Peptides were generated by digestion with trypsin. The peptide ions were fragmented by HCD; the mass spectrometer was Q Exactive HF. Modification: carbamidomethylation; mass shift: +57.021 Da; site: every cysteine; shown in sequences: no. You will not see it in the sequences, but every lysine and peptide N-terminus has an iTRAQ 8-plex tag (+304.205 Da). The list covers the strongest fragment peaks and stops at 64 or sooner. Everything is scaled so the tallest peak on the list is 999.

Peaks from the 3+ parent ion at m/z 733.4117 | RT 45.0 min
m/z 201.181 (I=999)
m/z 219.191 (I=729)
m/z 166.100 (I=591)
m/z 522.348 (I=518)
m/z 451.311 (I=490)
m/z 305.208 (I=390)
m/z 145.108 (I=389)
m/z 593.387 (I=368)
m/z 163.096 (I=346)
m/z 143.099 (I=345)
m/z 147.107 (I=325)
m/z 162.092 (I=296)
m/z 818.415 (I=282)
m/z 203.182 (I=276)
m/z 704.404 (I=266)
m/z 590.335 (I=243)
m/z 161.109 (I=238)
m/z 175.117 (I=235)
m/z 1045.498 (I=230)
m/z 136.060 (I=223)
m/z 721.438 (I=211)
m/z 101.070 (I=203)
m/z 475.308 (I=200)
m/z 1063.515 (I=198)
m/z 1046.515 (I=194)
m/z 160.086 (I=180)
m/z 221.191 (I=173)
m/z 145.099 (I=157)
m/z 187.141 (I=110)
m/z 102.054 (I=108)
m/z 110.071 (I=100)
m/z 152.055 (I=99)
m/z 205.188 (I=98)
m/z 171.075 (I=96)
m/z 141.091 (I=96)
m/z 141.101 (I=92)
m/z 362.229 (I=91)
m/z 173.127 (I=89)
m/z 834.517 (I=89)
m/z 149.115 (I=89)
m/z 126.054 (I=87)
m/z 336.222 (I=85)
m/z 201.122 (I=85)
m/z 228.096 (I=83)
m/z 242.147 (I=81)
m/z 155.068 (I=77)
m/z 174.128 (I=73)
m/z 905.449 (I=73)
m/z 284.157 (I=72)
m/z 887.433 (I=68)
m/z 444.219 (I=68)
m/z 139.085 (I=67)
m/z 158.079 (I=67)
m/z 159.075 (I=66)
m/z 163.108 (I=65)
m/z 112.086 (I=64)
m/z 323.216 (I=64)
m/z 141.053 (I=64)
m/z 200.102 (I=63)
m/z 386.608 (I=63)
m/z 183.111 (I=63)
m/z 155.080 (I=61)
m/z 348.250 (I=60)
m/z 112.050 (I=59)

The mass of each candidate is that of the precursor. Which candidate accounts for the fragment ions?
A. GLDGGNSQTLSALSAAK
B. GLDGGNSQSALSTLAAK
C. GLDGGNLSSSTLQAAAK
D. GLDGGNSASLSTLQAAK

Candidate D.

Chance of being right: 99%
Interpreted peaks: Imm-Q at 101.070, cleaved tag at 305.208, b1+ at 362.229, y1+ at 451.311, b2+ at 475.308, y2+ at 522.348, b3+ at 590.335, y3+ at 593.387, y4+ at 721.438, b6+ at 818.415, y5+ at 834.517, b7-H2O+ at 887.433, b7+ at 905.449, b9-H2O+ at 1045.498, b9+ at 1063.515